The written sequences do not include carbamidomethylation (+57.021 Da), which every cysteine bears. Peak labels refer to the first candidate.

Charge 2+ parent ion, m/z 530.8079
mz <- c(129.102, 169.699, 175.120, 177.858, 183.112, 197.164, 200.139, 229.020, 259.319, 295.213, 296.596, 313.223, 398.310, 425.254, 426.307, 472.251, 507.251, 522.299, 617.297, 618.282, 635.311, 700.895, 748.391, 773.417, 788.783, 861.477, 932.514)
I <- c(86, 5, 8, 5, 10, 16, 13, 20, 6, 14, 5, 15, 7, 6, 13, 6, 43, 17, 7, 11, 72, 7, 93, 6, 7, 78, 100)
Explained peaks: 175.120 y(1), 507.251 y(5), 635.311 y(6), 748.391 y(7), 861.477 y(8), 932.514 y(9), 200.139 b(2), 313.223 b(3), 426.307 b(4), 617.297 y(6)-H2O, 618.282 y(6)-NH3, 183.112 b(2)-NH3, 295.213 b(3)-H2O, 398.310 a(4), 522.299 parent-NH3++
Call: KALLQSSASR
Estimated confidence: 99%
Other contenders: none close
PTMs: none; Elemental formula: C44H81N15O15; Monoisotopic mass: 1059.6037 Da; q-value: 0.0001; Observed mass: 1059.601 Da; Residues whose order the peaks leave open: S6-S9

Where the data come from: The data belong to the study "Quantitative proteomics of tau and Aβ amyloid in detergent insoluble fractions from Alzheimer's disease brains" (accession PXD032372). The sample was prepared from Homo sapiens. For digestion, Lys-N was used. Peptides were fragmented with HCD and the spectra were recorded on Orbitrap Eclipse.